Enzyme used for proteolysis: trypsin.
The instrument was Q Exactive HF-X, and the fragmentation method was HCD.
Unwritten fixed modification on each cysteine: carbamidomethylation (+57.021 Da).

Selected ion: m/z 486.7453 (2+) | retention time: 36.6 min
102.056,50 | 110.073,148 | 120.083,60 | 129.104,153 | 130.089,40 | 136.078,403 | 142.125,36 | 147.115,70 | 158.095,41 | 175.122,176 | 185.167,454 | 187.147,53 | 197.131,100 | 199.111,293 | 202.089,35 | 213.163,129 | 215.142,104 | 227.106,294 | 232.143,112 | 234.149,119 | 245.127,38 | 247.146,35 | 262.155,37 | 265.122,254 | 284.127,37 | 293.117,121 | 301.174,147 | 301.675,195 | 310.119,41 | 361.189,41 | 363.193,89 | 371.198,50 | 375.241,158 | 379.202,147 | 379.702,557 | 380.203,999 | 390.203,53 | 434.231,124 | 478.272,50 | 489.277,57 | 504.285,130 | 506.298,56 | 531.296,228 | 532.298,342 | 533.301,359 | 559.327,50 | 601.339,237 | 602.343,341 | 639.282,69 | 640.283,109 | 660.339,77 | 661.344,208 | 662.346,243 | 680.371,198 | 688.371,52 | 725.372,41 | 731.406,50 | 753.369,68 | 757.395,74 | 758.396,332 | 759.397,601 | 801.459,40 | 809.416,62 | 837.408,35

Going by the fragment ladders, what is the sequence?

The neutral mass is 971.476 Da for the 2+ precursor at m/z 486.7453.

y series, C-terminal residue first, counted from water plus a proton (19.018):
y1 147.115: +128.097 = K
y2 234.149: +87.034 = S
y3 363.193: +129.044 = E
y4 434.231: +71.038 = A
y5 533.301: +99.070 = V
y6 680.371: +147.070 = F
y7 809.416: +129.045 = E
From the final y ion to the whole peptide (MH+): 163.07 = Y

The peptide YEFVAESK is the match, with a theoretical mass of 971.460 Da.

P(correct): 99%
Ions assigned:
* 102.056 = imm(E)
* 120.083 = imm(F)
* 129.104 = y1-H2O
* 130.089 = y1-NH3
* 136.078 = imm(Y)
* 147.115 = y1
* 234.149 = y2
* 265.122 = a2
* 293.117 = b2
* 363.193 = y3
* 434.231 = y4
* 533.301 = y5
* 680.371 = y6
* 809.416 = y7
Probably co-isolated: LVPEGIEGR (2+), giving y1 175.122, b2 213.163, y2 232.143, y3 361.189, y5 531.296, y6 660.339, y7 757.395